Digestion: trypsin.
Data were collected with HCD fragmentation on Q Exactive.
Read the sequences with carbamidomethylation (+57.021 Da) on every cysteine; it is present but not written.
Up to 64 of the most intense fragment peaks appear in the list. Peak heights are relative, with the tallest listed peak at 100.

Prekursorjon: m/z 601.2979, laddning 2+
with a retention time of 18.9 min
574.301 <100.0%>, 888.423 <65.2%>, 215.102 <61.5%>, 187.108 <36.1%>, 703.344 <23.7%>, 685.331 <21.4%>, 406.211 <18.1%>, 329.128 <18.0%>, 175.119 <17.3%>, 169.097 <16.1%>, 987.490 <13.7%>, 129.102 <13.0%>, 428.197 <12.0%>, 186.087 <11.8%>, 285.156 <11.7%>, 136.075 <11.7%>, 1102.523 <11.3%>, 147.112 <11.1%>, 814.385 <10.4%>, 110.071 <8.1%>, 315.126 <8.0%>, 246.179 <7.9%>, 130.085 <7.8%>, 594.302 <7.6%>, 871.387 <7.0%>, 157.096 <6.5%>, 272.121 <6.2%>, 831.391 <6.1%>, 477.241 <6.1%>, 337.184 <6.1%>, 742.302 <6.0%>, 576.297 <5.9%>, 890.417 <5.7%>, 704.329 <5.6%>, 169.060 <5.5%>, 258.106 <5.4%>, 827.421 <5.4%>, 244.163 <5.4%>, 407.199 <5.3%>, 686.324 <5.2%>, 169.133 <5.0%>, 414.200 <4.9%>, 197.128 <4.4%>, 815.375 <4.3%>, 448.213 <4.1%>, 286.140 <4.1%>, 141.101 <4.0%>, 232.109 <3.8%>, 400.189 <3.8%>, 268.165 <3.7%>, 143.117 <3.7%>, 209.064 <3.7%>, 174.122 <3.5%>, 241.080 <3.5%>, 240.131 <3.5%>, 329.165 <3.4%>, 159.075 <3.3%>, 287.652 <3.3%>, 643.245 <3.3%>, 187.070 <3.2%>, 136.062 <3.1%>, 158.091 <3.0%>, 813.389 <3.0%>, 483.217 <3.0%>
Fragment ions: 147.112: y_1 +K, 246.179: y_2 +V, 406.211: y_3 +C, 477.241: y_4 +A, 574.301: y_5 +P, 287.652: y_5(2+), 703.344: y_6 +E, 831.391: y_7 +Q, 888.423: y_8 +G, 987.490: y_9 +V, 1102.523: y_10 +D, 215.102: b_2 +VD, 129.102: y_1-18, 130.085: y_1-17, 685.331: y_6-18, 686.324: y_6-17, 813.389: y_7-18, 814.385: y_7-17, 407.199: y_7-18(2+), 871.387: y_8-17, 187.108: a_2, 141.101: int(PA-28), 157.096: int(VG), 158.091: int(GQ-28), 169.097: int(PA), 186.087: int(GQ), 258.106: int(QE), 272.121: int(DVG), 285.156: int(VGQ), 315.126: int(GQE), 329.128: int(PAC), 414.200: int(VGQE), 428.197: int(PACV)
Best candidate: VDVGQEPACVK (0.99)
Modifications: only the fixed ones | Molecular formula: C50H84N14O18S | Calculated mass: 1200.5809 Da | Bond coverage: 10 of 10 | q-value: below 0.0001 | Measured neutral mass: 1200.581 Da